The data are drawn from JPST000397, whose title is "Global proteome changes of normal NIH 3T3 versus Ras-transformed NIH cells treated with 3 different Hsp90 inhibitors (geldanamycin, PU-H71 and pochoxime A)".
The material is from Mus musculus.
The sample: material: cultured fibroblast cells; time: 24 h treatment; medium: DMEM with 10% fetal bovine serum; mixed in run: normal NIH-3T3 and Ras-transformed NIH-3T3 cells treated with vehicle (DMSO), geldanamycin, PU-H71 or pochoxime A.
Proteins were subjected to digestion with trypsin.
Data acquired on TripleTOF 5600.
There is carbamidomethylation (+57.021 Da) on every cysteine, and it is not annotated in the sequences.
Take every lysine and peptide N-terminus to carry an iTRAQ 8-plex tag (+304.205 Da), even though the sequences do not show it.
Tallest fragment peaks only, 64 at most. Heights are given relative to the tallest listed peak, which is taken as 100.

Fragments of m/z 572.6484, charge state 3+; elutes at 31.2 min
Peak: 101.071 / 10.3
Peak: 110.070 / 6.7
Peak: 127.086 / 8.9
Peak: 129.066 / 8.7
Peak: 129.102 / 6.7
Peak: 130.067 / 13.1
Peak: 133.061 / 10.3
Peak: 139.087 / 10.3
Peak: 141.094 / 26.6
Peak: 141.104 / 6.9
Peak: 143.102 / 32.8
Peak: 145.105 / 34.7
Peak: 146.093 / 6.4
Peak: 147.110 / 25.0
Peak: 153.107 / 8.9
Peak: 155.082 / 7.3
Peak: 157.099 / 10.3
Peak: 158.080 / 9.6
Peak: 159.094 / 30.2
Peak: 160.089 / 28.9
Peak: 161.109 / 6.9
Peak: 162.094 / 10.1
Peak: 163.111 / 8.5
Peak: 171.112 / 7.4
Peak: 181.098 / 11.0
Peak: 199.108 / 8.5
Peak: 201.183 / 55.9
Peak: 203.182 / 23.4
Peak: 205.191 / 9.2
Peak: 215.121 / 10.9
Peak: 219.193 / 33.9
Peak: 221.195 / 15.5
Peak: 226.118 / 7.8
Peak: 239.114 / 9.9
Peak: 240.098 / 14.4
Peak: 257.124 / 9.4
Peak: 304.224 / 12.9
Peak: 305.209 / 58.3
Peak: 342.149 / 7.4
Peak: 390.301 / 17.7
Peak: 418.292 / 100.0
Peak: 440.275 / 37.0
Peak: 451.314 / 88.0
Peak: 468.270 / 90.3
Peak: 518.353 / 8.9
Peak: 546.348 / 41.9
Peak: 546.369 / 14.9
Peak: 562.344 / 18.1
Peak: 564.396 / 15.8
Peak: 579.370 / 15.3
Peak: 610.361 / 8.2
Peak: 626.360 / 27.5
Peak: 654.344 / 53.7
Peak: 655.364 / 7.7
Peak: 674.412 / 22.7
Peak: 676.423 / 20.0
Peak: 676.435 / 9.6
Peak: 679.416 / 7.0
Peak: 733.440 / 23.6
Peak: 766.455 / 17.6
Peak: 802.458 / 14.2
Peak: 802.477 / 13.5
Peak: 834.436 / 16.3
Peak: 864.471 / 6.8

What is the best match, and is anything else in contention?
{"YWPTMGPQK": "confident"}

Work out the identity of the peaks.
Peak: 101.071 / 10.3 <immonium Q>
Peak: 110.070 / 6.7 <?>
Peak: 127.086 / 8.9 <?>
Peak: 129.066 / 8.7 <?>
Peak: 129.102 / 6.7 <?>
Peak: 130.067 / 13.1 <?>
Peak: 133.061 / 10.3 <?>
Peak: 139.087 / 10.3 <?>
Peak: 141.094 / 26.6 <?>
Peak: 141.104 / 6.9 <?>
Peak: 143.102 / 32.8 <?>
Peak: 145.105 / 34.7 <?>
Peak: 146.093 / 6.4 <?>
Peak: 147.110 / 25.0 <?>
Peak: 153.107 / 8.9 <?>
Peak: 155.082 / 7.3 <?>
Peak: 157.099 / 10.3 <?>
Peak: 158.080 / 9.6 <?>
Peak: 159.094 / 30.2 <immonium W>
Peak: 160.089 / 28.9 <?>
Peak: 161.109 / 6.9 <?>
Peak: 162.094 / 10.1 <?>
Peak: 163.111 / 8.5 <?>
Peak: 171.112 / 7.4 <?>
Peak: 181.098 / 11.0 <?>
Peak: 199.108 / 8.5 <?>
Peak: 201.183 / 55.9 <?>
Peak: 203.182 / 23.4 <?>
Peak: 205.191 / 9.2 <?>
Peak: 215.121 / 10.9 <?>
Peak: 219.193 / 33.9 <?>
Peak: 221.195 / 15.5 <?>
Peak: 226.118 / 7.8 <?>
Peak: 239.114 / 9.9 <?>
Peak: 240.098 / 14.4 <?>
Peak: 257.124 / 9.4 <?>
Peak: 304.224 / 12.9 <?>
Peak: 305.209 / 58.3 <tag ion>
Peak: 342.149 / 7.4 <?>
Peak: 390.301 / 17.7 <?>
Peak: 418.292 / 100.0 <?>
Peak: 440.275 / 37.0 <a1>
Peak: 451.314 / 88.0 <y1>
Peak: 468.270 / 90.3 <b1>
Peak: 518.353 / 8.9 <?>
Peak: 546.348 / 41.9 <?>
Peak: 546.369 / 14.9 <?>
Peak: 562.344 / 18.1 <y2-NH3>
Peak: 564.396 / 15.8 <?>
Peak: 579.370 / 15.3 <y2>
Peak: 610.361 / 8.2 <?>
Peak: 626.360 / 27.5 <a2>
Peak: 654.344 / 53.7 <b2>
Peak: 655.364 / 7.7 <?>
Peak: 674.412 / 22.7 <?>
Peak: 676.423 / 20.0 <y3>
Peak: 676.435 / 9.6 <?>
Peak: 679.416 / 7.0 <?>
Peak: 733.440 / 23.6 <y4>
Peak: 766.455 / 17.6 <?>
Peak: 802.458 / 14.2 <?>
Peak: 802.477 / 13.5 <?>
Peak: 834.436 / 16.3 <b4-H2O>
Peak: 864.471 / 6.8 <y5>